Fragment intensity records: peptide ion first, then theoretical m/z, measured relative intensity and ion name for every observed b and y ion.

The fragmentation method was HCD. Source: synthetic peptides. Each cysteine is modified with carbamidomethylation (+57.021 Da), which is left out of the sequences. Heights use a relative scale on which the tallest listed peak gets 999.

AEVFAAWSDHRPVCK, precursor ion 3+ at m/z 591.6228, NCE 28
mz:147.11 height:140 label:y1, mz:201.09 height:591 label:b2, mz:300.16 height:219 label:b3, mz:499.75 height:44 label:y8++, mz:518.26 height:55 label:b5, mz:592.79 height:197 label:y9++
mz:628.30 height:389 label:y10++, mz:663.82 height:637 label:y11++, mz:737.36 height:999 label:y12++, mz:786.89 height:890 label:y13++, mz:851.41 height:101 label:y14++, mz:998.48 height:61 label:y8

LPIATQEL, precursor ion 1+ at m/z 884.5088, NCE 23
mz:132.10 height:10 label:y1, mz:211.14 height:64 label:b2, mz:261.14 height:18 label:y2, mz:324.23 height:72 label:b3, mz:389.20 height:95 label:y3, mz:395.27 height:261 label:b4
mz:490.25 height:156 label:y4, mz:496.31 height:332 label:b5, mz:561.29 height:270 label:y5, mz:624.37 height:612 label:b6, mz:674.37 height:51 label:y6, mz:753.41 height:999 label:b7
mz:771.42 height:225 label:y7

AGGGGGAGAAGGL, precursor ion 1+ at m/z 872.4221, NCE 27
mz:132.10 height:10 label:y1, mz:186.09 height:17 label:b3, mz:189.12 height:18 label:y2, mz:243.11 height:32 label:b4, mz:246.14 height:83 label:y3, mz:300.13 height:64 label:b5
mz:317.18 height:127 label:y4, mz:357.15 height:192 label:b6, mz:388.22 height:58 label:y5, mz:428.19 height:417 label:b7, mz:445.24 height:455 label:y6, mz:485.21 height:363 label:b8
mz:516.28 height:235 label:y7, mz:556.25 height:999 label:b9, mz:573.30 height:221 label:y8, mz:627.28 height:961 label:b10, mz:630.32 height:143 label:y9, mz:684.31 height:316 label:b11
mz:687.34 height:106 label:y10, mz:741.33 height:235 label:b12, mz:744.36 height:182 label:y11, mz:801.38 height:57 label:y12

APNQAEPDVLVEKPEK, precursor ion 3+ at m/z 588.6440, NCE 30
mz:147.11 height:417 label:y1, mz:169.10 height:233 label:b2, mz:187.11 height:43 label:y3++, mz:251.16 height:41 label:y4++, mz:276.16 height:39 label:y2, mz:283.14 height:109 label:b3
mz:365.21 height:290 label:y6++, mz:373.21 height:630 label:y3, mz:411.20 height:211 label:b4, mz:421.75 height:373 label:y7++, mz:471.29 height:136 label:y8++, mz:482.24 height:117 label:b5
mz:501.30 height:331 label:y4, mz:577.33 height:542 label:y10++, mz:611.28 height:581 label:b6, mz:630.35 height:618 label:y5, mz:641.85 height:113 label:y11++, mz:677.37 height:176 label:y12++
mz:729.41 height:999 label:y6, mz:741.40 height:113 label:y13++, mz:823.36 height:565 label:b8, mz:842.50 height:566 label:y7, mz:922.43 height:465 label:b9, mz:1035.51 height:121 label:b10
mz:1153.65 height:142 label:y10

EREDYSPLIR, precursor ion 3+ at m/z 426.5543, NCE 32
mz:175.12 height:186 label:y1, mz:249.67 height:319 label:y4++, mz:265.61 height:12 label:b4++, mz:286.15 height:29 label:b2, mz:288.20 height:188 label:y2, mz:293.19 height:19 label:y5++
mz:390.66 height:24 label:b6++, mz:401.29 height:338 label:y3, mz:415.19 height:18 label:b3, mz:498.34 height:999 label:y4, mz:530.22 height:719 label:b4, mz:585.37 height:102 label:y5
mz:693.28 height:349 label:b5, mz:780.32 height:96 label:b6

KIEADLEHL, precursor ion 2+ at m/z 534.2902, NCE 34
mz:132.10 height:127 label:y1, mz:242.19 height:6 label:b2, mz:269.16 height:999 label:y2, mz:371.23 height:14 label:b3, mz:398.20 height:279 label:y3, mz:442.27 height:53 label:b4
mz:468.74 height:336 label:b8++, mz:470.24 height:9 label:y8++, mz:511.29 height:33 label:y4, mz:557.29 height:19 label:b5, mz:626.31 height:187 label:y5, mz:670.38 height:85 label:b6
mz:697.35 height:35 label:y6, mz:799.42 height:292 label:b7, mz:826.39 height:65 label:y7, mz:936.48 height:38 label:b8, mz:939.48 height:318 label:y8

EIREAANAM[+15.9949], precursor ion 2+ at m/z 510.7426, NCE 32
mz:166.05 height:999 label:y1, mz:237.09 height:330 label:y2, mz:243.13 height:35 label:b2, mz:351.13 height:33 label:y3, mz:399.24 height:41 label:b3, mz:422.17 height:40 label:y4
mz:428.22 height:49 label:b8++, mz:528.28 height:54 label:b4, mz:599.31 height:123 label:b5, mz:670.35 height:201 label:b6, mz:778.35 height:65 label:y7, mz:784.39 height:561 label:b7
mz:855.43 height:386 label:b8

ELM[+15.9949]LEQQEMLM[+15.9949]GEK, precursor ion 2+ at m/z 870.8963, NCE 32
mz:147.11 height:217 label:y1, mz:243.13 height:321 label:b2, mz:276.16 height:43 label:y2, mz:333.18 height:519 label:y3, mz:390.17 height:999 label:b3, mz:480.21 height:527 label:y4
mz:503.25 height:89 label:b4, mz:593.30 height:372 label:y5, mz:632.30 height:73 label:b5, mz:724.34 height:338 label:y6, mz:749.83 height:29 label:y12++, mz:853.38 height:421 label:y7
mz:981.44 height:367 label:y8, mz:1017.46 height:34 label:b8, mz:1109.50 height:477 label:y9, mz:1148.50 height:16 label:b9, mz:1238.54 height:460 label:y10, mz:1351.62 height:309 label:y11
mz:1498.66 height:34 label:y12

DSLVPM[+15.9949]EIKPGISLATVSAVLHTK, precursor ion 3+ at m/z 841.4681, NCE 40
mz:147.11 height:947 label:y1, mz:203.07 height:587 label:b2, mz:248.16 height:231 label:y2, mz:316.15 height:999 label:b3, mz:385.22 height:872 label:y3, mz:415.22 height:169 label:b4
mz:498.30 height:437 label:y4, mz:597.37 height:220 label:y5, mz:668.41 height:242 label:y6, mz:692.36 height:116 label:b13++, mz:747.44 height:123 label:y15++, mz:755.44 height:699 label:y7
mz:811.49 height:159 label:y16++, mz:854.51 height:288 label:y8, mz:932.55 height:75 label:y18++, mz:955.56 height:356 label:y9, mz:1026.59 height:285 label:y10, mz:1054.59 height:125 label:y20++
mz:1139.68 height:439 label:y11, mz:1188.65 height:93 label:b23++, mz:1226.71 height:143 label:y12, mz:1383.72 height:95 label:b13, mz:1493.87 height:385 label:y15

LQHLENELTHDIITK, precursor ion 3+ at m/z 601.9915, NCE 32
mz:147.11 height:453 label:y1, mz:242.15 height:476 label:b2, mz:248.16 height:585 label:y2, mz:311.17 height:10 label:b5++, mz:361.24 height:165 label:y3, mz:363.71 height:345 label:y6++
mz:368.19 height:32 label:b6++, mz:379.21 height:423 label:b3, mz:414.23 height:209 label:y7++, mz:432.71 height:95 label:b7++, mz:470.78 height:97 label:y8++, mz:474.33 height:197 label:y4
mz:489.26 height:19 label:b8++, mz:492.29 height:95 label:b4, mz:535.30 height:33 label:y9++, mz:539.78 height:22 label:b9++, mz:589.36 height:236 label:y5, mz:592.32 height:104 label:y10++
mz:608.31 height:34 label:b10++, mz:621.34 height:73 label:b5, mz:656.84 height:249 label:y11++, mz:665.82 height:626 label:b11++, mz:713.38 height:420 label:y12++, mz:722.36 height:263 label:b12++
mz:726.41 height:356 label:y6, mz:735.38 height:75 label:b6, mz:778.91 height:69 label:b13++, mz:781.91 height:999 label:y13++, mz:827.46 height:423 label:y7, mz:845.94 height:19 label:y14++
mz:864.42 height:295 label:b7, mz:940.55 height:90 label:y8, mz:977.51 height:72 label:b8, mz:1069.59 height:33 label:y9, mz:1078.55 height:33 label:b9, mz:1183.63 height:51 label:y10
mz:1312.67 height:111 label:y11, mz:1425.76 height:34 label:y12

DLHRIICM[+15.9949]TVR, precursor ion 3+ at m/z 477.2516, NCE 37
mz:175.12 height:999 label:y1, mz:229.12 height:84 label:b2, mz:261.64 height:538 label:y4++, mz:261.64 height:538 label:b4++, mz:274.19 height:366 label:y2, mz:318.18 height:280 label:b5++
mz:341.65 height:23 label:y5++, mz:366.18 height:183 label:b3, mz:374.73 height:126 label:b6++, mz:375.24 height:571 label:y3, mz:454.74 height:98 label:y7++, mz:454.74 height:98 label:b7++
mz:522.27 height:899 label:y4, mz:522.28 height:899 label:b4, mz:532.79 height:219 label:y8++, mz:601.32 height:470 label:y9++, mz:635.36 height:344 label:b5, mz:682.30 height:190 label:y5
mz:748.45 height:92 label:b6, mz:795.39 height:25 label:y6, mz:908.47 height:57 label:y7, mz:908.48 height:57 label:b7

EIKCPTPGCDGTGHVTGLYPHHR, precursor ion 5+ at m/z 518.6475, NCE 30
mz:175.12 height:220 label:y1, mz:225.12 height:143 label:y3++, mz:243.13 height:39 label:b2, mz:273.65 height:342 label:y4++, mz:312.18 height:206 label:y2, mz:355.18 height:85 label:y5++
mz:406.22 height:33 label:y10+++, mz:425.22 height:35 label:y11+++, mz:440.23 height:41 label:y7++, mz:449.24 height:143 label:y3, mz:477.91 height:99 label:y13+++, mz:490.76 height:165 label:y8++
mz:516.26 height:109 label:y14+++, mz:531.26 height:172 label:b4, mz:540.29 height:107 label:y9++, mz:546.29 height:999 label:y4, mz:569.60 height:99 label:y15+++, mz:588.61 height:119 label:y16+++
mz:608.82 height:28 label:y10++, mz:620.96 height:707 label:y17+++, mz:637.33 height:48 label:y11++, mz:709.35 height:298 label:y5, mz:716.37 height:207 label:y13++, mz:729.36 height:98 label:b6
mz:773.88 height:249 label:y14++, mz:822.44 height:96 label:y6, mz:853.89 height:109 label:y15++, mz:879.46 height:314 label:y7, mz:882.41 height:340 label:y16++, mz:883.43 height:183 label:b8
mz:980.51 height:449 label:y8, mz:1079.57 height:108 label:y9

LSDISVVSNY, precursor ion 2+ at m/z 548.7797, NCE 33
mz:182.08 height:999 label:y1, mz:201.12 height:261 label:b2, mz:296.12 height:138 label:y2, mz:316.15 height:257 label:b3, mz:383.16 height:77 label:y3, mz:429.23 height:49 label:b4
mz:482.22 height:44 label:y4, mz:615.33 height:112 label:b6, mz:915.48 height:65 label:b9

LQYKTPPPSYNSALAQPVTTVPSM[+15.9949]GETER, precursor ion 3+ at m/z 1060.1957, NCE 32
mz:175.12 height:67 label:y1, mz:242.15 height:270 label:b2, mz:304.16 height:22 label:y2, mz:405.21 height:123 label:y3, mz:405.21 height:123 label:b3, mz:461.70 height:92 label:y8++
mz:506.78 height:17 label:b9++, mz:533.31 height:46 label:b4, mz:588.31 height:22 label:b10++, mz:591.27 height:44 label:y5, mz:634.36 height:253 label:b5, mz:645.33 height:48 label:b11++
mz:688.85 height:104 label:b12++, mz:710.34 height:93 label:y13++, mz:724.36 height:122 label:b13++, mz:731.41 height:69 label:b6, mz:780.91 height:96 label:b14++, mz:816.43 height:109 label:b15++
mz:825.34 height:36 label:y7, mz:828.46 height:28 label:b7, mz:880.45 height:104 label:b16++, mz:922.39 height:999 label:y8, mz:1012.55 height:47 label:b9, mz:1021.46 height:134 label:y9
mz:1122.51 height:138 label:y10, mz:1175.61 height:36 label:b10, mz:1223.56 height:212 label:y11, mz:1273.12 height:36 label:y24++, mz:1289.65 height:24 label:b11, mz:1322.63 height:59 label:y12
mz:1323.64 height:59 label:y25++, mz:1376.68 height:22 label:b12, mz:1419.68 height:638 label:y13, mz:1447.72 height:35 label:b13, mz:1547.74 height:72 label:y14, mz:1560.81 height:29 label:b14
mz:1618.77 height:54 label:y15, mz:1759.90 height:55 label:b16